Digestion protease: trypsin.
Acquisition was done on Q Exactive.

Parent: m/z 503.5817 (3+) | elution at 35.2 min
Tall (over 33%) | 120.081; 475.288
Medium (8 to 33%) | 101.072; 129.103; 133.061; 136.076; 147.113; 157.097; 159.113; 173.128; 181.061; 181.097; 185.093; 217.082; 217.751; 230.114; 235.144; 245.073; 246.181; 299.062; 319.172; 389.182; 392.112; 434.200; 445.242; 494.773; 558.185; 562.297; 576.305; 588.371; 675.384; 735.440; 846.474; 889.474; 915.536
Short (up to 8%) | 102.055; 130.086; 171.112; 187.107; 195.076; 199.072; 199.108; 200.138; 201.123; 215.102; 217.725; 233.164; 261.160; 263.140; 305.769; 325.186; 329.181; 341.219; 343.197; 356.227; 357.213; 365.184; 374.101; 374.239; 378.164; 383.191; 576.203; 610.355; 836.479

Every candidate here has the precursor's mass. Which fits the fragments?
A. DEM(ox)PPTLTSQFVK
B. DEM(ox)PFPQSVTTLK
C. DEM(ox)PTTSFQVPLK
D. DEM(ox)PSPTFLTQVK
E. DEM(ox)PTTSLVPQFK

DEM(ox)PSPTFLTQVK, candidate D. Count of matched b and y ions: 5 for A, 3 for B, 3 for C, 10 for D and 3 for E.

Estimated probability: 99%
Annotated peaks:
immonium F	120.08
y4	475.29
y1-H2O	129.10
y5	588.37
a2	217.08
y6	735.44
b3	392.11
TQ internal	230.11
b2	245.07
y1	147.11
y2	246.18
PS internal	185.09
PS-CO internal	157.10
immonium Q	101.07
PT-H2O internal	181.10
y8-H2O	915.54
b5-H2O	558.19
b3-H2O	374.10
FL-CO internal	233.16
LTQ-H2O internal	325.19
y1-NH3	130.09
LTQ internal	343.20
PSPT internal	383.19
y7	836.48
PT-CO internal	171.11
y3	374.24
y3-NH3	357.21
PT internal	199.11
b5	576.20
FL internal	261.16
immonium E	102.06
y3-H2O	356.23
TQV internal	329.18